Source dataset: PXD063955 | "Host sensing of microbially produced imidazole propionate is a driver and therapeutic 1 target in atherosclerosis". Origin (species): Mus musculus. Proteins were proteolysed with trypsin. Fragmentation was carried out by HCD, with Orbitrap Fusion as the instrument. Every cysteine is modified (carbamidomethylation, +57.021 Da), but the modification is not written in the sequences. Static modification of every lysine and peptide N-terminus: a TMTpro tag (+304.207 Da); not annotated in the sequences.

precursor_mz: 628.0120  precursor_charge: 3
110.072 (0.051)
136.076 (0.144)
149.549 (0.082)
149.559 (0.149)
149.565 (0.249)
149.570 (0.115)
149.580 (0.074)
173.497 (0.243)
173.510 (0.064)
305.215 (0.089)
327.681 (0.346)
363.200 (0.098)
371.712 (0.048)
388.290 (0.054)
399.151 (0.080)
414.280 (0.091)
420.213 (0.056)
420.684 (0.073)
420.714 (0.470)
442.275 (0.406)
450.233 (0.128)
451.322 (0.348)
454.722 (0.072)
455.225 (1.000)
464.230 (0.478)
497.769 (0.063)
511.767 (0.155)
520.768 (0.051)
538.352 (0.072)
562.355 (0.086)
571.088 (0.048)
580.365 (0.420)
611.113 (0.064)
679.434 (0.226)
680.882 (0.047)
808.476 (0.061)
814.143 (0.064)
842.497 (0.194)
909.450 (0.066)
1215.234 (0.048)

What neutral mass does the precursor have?
1881.014 Da. Working: subtract the proton mass 1.00728 from the m/z, then multiply by 3.

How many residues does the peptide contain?
The peptide has 11 residues.

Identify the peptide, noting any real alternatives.
  HPDADSLYVEK (firm)

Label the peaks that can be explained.
imm(H) (110.072), imm(Y) (136.076), tag ion (305.215), b3^2 (327.681), b4^2 (363.200), int(PDAD) (399.151), a1 (414.280), b5^2 (420.714), b1 (442.275), y1 (451.322), b6-H2O^2 (455.225), b6^2 (464.230), b7-H2O^2 (511.767), b7^2 (520.768), y2-H2O (562.355), y2 (580.365), y3 (679.434), y4 (842.497), b6-H2O (909.450)

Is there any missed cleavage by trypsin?
Zero missed sites.

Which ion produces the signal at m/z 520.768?
m/z 520.768 corresponds to b7^2, i.e. the first 7 residues (HPDADSL), charge 2+.